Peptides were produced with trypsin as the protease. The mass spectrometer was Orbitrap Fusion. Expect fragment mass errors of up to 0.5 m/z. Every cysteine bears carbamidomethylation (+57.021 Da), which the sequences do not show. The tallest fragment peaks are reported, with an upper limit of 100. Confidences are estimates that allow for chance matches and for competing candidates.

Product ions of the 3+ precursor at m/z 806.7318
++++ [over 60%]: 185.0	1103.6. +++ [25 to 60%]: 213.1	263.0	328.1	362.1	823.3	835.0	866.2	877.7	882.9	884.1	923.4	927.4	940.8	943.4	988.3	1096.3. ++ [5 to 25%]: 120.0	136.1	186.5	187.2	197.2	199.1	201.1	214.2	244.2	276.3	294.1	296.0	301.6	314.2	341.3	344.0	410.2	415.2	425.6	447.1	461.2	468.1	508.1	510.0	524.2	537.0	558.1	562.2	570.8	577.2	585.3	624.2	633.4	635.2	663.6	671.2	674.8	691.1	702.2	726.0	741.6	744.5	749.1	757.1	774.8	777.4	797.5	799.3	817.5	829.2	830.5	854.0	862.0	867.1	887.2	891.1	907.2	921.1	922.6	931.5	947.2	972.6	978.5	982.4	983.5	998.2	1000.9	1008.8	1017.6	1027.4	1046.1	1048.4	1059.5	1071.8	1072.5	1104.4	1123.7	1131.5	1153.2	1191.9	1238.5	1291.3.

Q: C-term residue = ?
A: K, lysine.

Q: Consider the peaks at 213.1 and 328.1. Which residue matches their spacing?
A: Taking the difference yields 115.0, in agreement with aspartate (D), residue mass 115.0.

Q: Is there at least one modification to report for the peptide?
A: Yes; oxidation on M19.

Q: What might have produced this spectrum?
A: LVDFVISFMEEIDKEISEM(ox)K [98%]

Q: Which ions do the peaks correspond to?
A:
immonium F 120.0
a2 185.0
b2 213.1
y2 294.1
b3 328.1
y13++ 823.3
y14++ 866.2
y15++ 923.4
y16++ 972.6
y17++ 1046.1
y18++ 1103.6
y19++ 1153.2

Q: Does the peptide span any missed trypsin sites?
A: Count: 1. Location: after K14.

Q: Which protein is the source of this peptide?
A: Actin-related protein 2/3 complex subunit 4 (Arpc4, Q9VMH2, Drosophila melanogaster), residues 131 to 150.

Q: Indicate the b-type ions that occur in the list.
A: b2 and b3.

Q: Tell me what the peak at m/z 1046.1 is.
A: The signal at m/z 1046.1 corresponds to y17++, namely the last 17 residues (FVISFMEEIDKEISEMK), charge 2+.